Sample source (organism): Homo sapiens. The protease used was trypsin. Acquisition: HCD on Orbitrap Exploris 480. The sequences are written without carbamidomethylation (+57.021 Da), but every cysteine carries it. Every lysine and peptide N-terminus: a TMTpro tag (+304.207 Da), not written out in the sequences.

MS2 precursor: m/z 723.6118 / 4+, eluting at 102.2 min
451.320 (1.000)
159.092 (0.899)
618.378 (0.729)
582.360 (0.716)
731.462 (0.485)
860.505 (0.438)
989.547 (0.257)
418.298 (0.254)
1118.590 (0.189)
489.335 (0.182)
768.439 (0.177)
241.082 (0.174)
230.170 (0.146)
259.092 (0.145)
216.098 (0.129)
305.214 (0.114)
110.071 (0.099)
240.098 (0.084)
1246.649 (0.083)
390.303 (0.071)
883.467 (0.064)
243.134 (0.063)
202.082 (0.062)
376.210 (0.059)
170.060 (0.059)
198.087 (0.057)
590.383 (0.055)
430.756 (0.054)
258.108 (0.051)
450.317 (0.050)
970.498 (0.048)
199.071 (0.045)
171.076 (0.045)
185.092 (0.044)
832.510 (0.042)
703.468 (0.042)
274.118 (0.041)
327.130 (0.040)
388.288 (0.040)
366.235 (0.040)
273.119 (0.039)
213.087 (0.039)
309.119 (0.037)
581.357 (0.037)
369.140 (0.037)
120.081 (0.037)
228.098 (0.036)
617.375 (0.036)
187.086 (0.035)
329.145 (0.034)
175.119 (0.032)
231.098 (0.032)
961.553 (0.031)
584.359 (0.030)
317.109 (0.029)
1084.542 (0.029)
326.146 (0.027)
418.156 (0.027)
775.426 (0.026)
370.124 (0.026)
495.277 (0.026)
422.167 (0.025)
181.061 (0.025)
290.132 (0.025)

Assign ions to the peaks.
451.320  y1
159.092  Imm-W
618.378  b3
582.360  y2
731.462  b4
860.505  b5
989.547  b6
418.298  b1
1118.590  b7
489.335  b2
768.439  y3
241.082  int EE-H2O
259.092  int EE
216.098  int QS
305.214  tag ion
240.098  int EQ-H2O
1246.649  b8
390.303  a1
883.467  y4
243.134  int EL
202.082  int NS
376.210  y3-NH3^2
198.087  int QS-H2O
590.383  a3
258.108  int EQ
970.498  y5
832.510  a5
703.468  a4
273.119  int SQG
231.098  int EE-CO
961.553  a6
317.109  int NSD
1084.542  y6
418.156  int TNSD
290.132  int STT

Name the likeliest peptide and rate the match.
IAELEEEQSQGSTTNSDWMK (confident)

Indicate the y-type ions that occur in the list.
y1, y2, y3, y4, y5 and y6.